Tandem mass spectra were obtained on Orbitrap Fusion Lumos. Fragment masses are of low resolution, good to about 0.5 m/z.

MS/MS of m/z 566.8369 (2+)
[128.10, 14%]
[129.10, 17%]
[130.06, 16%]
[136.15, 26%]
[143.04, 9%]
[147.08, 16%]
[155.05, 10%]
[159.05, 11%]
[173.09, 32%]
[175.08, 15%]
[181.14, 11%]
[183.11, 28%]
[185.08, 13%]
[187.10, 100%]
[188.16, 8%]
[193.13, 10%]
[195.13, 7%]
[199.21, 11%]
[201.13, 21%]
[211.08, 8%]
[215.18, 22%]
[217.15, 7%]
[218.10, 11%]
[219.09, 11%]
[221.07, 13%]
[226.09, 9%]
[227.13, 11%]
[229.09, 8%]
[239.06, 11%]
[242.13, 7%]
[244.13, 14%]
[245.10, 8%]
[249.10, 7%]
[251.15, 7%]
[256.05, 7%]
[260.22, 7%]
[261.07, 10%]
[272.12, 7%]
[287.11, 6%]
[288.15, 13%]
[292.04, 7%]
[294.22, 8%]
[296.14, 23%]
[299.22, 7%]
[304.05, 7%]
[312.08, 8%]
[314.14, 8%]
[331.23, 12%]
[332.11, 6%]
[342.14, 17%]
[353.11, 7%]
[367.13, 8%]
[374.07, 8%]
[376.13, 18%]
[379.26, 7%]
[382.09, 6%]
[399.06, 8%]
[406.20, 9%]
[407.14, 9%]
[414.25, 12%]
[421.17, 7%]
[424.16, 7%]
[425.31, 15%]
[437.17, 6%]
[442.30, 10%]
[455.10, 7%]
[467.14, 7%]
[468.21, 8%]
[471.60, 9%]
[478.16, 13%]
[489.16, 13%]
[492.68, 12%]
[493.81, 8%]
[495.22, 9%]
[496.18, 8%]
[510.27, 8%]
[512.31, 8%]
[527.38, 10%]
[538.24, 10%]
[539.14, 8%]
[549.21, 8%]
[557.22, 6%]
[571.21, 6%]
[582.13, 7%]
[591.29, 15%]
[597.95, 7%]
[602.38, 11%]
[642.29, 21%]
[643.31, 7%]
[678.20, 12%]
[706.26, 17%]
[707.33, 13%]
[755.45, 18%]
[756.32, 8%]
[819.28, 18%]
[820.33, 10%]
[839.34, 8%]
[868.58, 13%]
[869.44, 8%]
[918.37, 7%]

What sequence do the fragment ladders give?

For the precursor at m/z 566.8369 in charge state 2+, the neutral mass is 1131.659 Da.

y ions read from the C-terminal end; the starting point is water plus a proton (19.018):
y1 147.08: +128.06 = K/Q
y2 218.10: +71.02 = A
y3 331.23: +113.13 = L/I
y4 478.16: +146.93 = perhaps F, or M(+15.99)
y5 591.29: +113.13 = L/I
y6 706.26: +114.97 = D
y7 819.28: +113.02 = L/I
The whole peptide (MH+) lies 313.39 above the last y ion, matching a stretch of undetermined residues

What the steps support is <gap 313.39>LDL<gap 146.93>LA(K/Q); they leave the rest open. L is written for L/I.

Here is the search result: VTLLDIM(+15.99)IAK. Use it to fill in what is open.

313.39 Da is VTL, whose residues add up to 313.200.
146.93 Da is M(+15.99), whose residues add up to 147.035.
Its calculated mass is 1131.657 Da, and the precursor gives 1131.659.

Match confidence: very strong
Ions assigned: y1 at 147.08 | y2 at 218.10 | y3 at 331.23 | y4 at 478.16 | y5 at 591.29 | y6 at 706.26 | y7 at 819.28 | b2 at 201.13 | b2-18 at 183.11 | b3-18 at 296.14 | a2 at 173.09 | y7 13C at 820.33